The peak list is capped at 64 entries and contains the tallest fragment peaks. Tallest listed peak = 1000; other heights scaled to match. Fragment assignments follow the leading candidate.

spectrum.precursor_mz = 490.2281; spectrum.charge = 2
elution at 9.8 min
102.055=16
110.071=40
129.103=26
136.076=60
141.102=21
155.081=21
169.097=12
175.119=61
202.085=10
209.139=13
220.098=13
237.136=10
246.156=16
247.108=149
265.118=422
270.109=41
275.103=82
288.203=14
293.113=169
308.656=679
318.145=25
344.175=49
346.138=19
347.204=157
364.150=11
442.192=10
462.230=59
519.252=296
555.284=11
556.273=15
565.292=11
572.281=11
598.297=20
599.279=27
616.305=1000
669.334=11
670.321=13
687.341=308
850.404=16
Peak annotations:
175.119  y(1) +R
246.156  y(2) +A
347.204  y(3) +T
462.230  y(4) +D
519.252  y(5) +G
616.305  y(6) +P
308.656  y(6)++
687.341  y(7) +A
344.175  y(7)++
850.404  y(8) +Y
293.113  b(2) +EY
364.150  b(3) +A
598.297  y(6)-H2O
599.279  y(6)-NH3
669.334  y(7)-H2O
670.321  y(7)-NH3
275.103  b(2)-H2O
346.138  b(3)-H2O
102.055  a(1)
265.118  a(2)
141.102  int. AP-CO
155.081  int. PG
169.097  int. AP
270.109  int. PGD
442.192  int. PGDTA
136.076  imm. Y
Top candidate: EYAPGDTAR (almost certain, 99%)
Modifications: none | Calculated mass: 978.4407 Da | Precursor error: +1.0 ppm | Bonds covered: 8 of 8 | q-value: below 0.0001 | Source protein: Alpha-2-macroglobulin domain protein (Amuc_1565, B2ULJ9) | Position in protein: 1058-1066 | Organism: Akkermansia muciniphila | Stretches of unproven order: none

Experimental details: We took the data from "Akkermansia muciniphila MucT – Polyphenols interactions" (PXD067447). This one is from Akkermansia muciniphila ATCC BAA-835. Sample details: strain: MucT (ATCC BAA-835); material: cells; medium: basal medium; treatment: vehicle control; time: 21 h. Protease for the digest: trypsin. The instrument in this experiment was Orbitrap Exploris 480; ions were fragmented by HCD.